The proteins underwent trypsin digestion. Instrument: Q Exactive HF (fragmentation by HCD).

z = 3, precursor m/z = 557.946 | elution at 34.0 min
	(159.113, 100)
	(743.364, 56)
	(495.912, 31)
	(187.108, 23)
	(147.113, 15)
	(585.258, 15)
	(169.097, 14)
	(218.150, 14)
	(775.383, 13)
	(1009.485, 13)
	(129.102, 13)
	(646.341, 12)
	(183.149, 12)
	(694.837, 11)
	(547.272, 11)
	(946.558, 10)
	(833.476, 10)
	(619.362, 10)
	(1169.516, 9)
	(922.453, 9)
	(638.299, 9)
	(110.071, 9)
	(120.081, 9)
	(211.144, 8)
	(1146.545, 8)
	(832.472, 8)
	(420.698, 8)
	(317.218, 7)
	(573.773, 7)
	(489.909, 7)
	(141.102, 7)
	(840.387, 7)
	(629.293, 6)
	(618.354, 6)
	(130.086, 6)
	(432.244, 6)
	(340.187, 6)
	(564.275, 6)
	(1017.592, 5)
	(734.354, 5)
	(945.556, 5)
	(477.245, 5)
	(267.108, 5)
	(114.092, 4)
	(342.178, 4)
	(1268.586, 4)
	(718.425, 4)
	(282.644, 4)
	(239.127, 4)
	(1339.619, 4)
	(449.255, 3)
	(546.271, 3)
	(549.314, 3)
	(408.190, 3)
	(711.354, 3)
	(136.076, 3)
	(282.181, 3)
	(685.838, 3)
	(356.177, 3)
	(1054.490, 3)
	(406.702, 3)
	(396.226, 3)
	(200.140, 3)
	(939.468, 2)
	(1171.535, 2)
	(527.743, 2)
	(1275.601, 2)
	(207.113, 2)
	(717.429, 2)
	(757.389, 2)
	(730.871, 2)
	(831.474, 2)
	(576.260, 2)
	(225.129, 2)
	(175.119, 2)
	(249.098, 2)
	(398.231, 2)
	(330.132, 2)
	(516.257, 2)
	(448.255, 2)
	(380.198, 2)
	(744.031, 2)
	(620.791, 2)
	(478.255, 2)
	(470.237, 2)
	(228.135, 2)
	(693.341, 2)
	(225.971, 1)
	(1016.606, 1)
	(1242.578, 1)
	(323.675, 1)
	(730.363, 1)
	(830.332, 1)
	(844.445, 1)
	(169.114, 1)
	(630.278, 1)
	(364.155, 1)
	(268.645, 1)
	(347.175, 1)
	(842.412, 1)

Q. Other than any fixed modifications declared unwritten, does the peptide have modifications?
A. No reportable modification.

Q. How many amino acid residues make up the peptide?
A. Residue count: 15.

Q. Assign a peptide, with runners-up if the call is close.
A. SVPLEHSFEVDDVAK
Match confidence: 99%

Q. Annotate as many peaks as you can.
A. 159.113 y3++; 743.364 y13++; 495.912 y13+++; 187.108 b2; 147.113 y1; 169.097 b2-H2O; 218.150 y2; 775.383 y7; 1009.485 y9; 129.102 y1-H2O; 646.341 y6; 183.149 internal-PL-CO; 694.837 y12++; 547.272 y5; 922.453 y8; 638.299 y11++; 110.071 imm(H); 120.081 imm(F); 211.144 internal-PL; 1146.545 y10; 317.218 y3; 573.773 y10++; 629.293 y11-H2O++; 130.086 y1-NH3; 432.244 y4; 340.187 internal-PLE; 564.275 internal-PLEHS; 734.354 y13-H2O++; 477.245 internal-PLEH; 267.108 internal-EH; 685.838 y12-H2O++; 200.140 y2-H2O; 249.098 internal-EH-H2O; 330.132 internal-VDD; 620.791 b11++; 323.675 y6++